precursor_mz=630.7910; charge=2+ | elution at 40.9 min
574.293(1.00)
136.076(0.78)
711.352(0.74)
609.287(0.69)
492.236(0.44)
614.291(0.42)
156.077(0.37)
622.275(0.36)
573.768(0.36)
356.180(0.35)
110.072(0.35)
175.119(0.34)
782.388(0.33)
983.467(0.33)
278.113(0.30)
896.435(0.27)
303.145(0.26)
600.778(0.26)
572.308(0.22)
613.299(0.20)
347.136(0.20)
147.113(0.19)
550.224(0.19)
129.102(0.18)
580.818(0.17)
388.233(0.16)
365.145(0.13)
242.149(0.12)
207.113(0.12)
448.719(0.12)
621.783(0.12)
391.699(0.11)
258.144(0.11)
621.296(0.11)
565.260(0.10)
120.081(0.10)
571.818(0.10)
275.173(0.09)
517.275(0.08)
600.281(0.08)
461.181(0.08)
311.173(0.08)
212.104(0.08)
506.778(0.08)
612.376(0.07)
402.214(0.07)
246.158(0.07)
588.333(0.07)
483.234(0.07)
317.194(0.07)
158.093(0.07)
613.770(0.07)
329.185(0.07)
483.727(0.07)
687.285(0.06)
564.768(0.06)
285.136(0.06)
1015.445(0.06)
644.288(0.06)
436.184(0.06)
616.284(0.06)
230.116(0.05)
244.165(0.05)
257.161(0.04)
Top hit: [Carbamyl]-AYSNAHGEAAAR
Match confidence: secure, 99%
Alternatives: none found
Modified residues: carbamylation on the N-terminus | Formula: C51H77N19O19 | Monoisotopic mass: 1259.5643 Da | Precursor error: +2.5 ppm | Share of listed intensity explained: 62% | Bond coverage: 11 of 11 | Precursor neutral mass: 1259.567 Da
Marked peaks:
* 175.119 = y1
* 246.158 = y2
* 317.194 = y3
* 388.233 = y4
* 517.275 = y5
* 574.293 = y6
* 711.352 = y7
* 356.180 = y7++
* 782.388 = y8
* 391.699 = y8++
* 896.435 = y9
* 448.719 = y9++
* 983.467 = y10
* 492.236 = y10++
* 573.768 = y11++
* 278.113 = b2
* 365.145 = b3
* 550.224 = b5
* 687.285 = b6
* 158.093 = y1-NH3
* 483.234 = y10-H2O++
* 483.727 = y10-NH3++
* 564.768 = y11-H2O++
* 565.260 = y11-NH3++
* 347.136 = b3-H2O
* 461.181 = b4-H2O
* 621.783 = prec-H2O++
* 622.275 = prec-NH3++
* 436.184 = YSNA internal
* 110.072 = immonium H
* 136.076 = immonium Y

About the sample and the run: Species: Homo sapiens. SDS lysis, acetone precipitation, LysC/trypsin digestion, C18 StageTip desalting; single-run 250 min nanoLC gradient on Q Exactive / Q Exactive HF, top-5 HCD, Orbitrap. Experimental condition: material: cell line; strain: SNU119. The digest was prepared with trypsin. Precursor fragmentation: HCD.